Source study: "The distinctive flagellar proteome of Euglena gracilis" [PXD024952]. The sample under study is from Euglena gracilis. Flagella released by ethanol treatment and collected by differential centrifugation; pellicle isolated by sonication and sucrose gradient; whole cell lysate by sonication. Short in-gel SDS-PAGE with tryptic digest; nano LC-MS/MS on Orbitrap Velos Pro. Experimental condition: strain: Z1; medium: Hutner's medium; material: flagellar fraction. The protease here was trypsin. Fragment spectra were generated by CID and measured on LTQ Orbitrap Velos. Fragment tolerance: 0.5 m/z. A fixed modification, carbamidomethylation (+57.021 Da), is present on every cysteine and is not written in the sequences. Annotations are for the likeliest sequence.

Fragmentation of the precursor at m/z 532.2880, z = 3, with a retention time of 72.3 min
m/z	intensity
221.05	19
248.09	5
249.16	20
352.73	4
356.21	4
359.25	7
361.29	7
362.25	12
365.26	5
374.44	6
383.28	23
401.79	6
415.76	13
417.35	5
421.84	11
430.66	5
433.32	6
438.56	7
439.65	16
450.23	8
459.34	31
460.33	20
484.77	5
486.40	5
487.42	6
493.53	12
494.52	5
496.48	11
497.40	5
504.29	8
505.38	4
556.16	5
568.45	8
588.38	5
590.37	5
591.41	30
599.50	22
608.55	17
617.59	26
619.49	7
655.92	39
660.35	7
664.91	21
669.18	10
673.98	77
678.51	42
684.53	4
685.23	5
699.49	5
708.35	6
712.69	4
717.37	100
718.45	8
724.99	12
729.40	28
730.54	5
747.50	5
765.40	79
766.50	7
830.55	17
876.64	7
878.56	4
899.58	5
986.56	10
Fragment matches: 361.29 is y3, 460.33 is y4, 591.41 is y5, 678.51 is y6, 765.40 is y7, 383.28 is y7++, 878.56 is y8, 439.65 is y8++, 504.29 is y9++, 617.59 is y11++, 673.98 is y12++, 249.16 is b2, 362.25 is b3, 588.38 is b5, 717.37 is b6, 830.55 is b7, 415.76 is b7++, 568.45 is b10++, 724.99 is b13++, 608.55 is y11-H2O++, 664.91 is y12-H2O++, 450.23 is b8-H2O++, 986.56 is b9-H2O, 459.34 is b4 or b8++, 718.45 is b6 iso1, 766.50 is y7 iso1
Ranked matches:
- TFLPEEISSMVLTK, very strong, 99%
Mods: none | Molecular formula: C72H119N15O23S | Calculated monoisotopic mass: 1593.8324 Da | Precursor mass error: +6.1 ppm | Intensity explained: 67% | Backbone bonds with an ion: 10 of 13 | Protein match: Heat shock protein 70 (Q6WGI4) | Precursor neutral mass: 1593.842 Da